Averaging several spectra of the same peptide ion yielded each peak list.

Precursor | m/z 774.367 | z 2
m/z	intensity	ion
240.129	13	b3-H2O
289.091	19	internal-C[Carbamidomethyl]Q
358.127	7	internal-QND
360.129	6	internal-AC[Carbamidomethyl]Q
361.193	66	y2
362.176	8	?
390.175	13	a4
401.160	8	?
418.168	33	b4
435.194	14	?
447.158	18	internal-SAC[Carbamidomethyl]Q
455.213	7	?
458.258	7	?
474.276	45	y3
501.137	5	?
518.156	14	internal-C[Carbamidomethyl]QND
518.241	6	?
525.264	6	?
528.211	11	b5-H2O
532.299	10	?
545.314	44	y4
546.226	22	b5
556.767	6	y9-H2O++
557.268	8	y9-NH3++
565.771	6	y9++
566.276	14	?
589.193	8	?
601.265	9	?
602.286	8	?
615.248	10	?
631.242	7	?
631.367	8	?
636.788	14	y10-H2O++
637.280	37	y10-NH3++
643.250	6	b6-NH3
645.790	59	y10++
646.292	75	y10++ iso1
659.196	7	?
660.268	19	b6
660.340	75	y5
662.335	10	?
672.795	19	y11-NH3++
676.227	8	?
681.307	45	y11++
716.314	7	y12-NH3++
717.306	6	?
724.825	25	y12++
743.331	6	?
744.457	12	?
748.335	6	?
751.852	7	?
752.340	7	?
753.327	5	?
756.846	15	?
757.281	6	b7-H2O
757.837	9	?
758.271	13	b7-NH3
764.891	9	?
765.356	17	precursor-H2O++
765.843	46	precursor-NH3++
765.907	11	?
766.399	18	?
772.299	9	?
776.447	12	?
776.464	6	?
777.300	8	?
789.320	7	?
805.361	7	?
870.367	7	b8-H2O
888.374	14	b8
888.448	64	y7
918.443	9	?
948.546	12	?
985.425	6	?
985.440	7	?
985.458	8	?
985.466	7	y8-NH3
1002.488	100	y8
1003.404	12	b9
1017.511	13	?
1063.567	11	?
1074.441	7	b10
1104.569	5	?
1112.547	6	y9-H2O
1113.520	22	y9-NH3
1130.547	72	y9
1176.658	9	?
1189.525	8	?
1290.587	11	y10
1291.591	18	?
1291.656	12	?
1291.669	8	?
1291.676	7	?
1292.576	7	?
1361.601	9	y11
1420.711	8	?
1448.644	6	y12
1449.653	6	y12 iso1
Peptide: VSAC[Carbamidomethyl]QNDIDALWR - confident, 99%
Modifications: carbamidomethylation on C4
Calculated monoisotopic mass: 1546.7198 Da
Share of listed intensity explained: 71%
Bonds covered: 10 of 12
Residues the ladder does not order: D7-I8, W12-R13

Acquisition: Source organism: Zea mays. Method used for fragmentation: CID.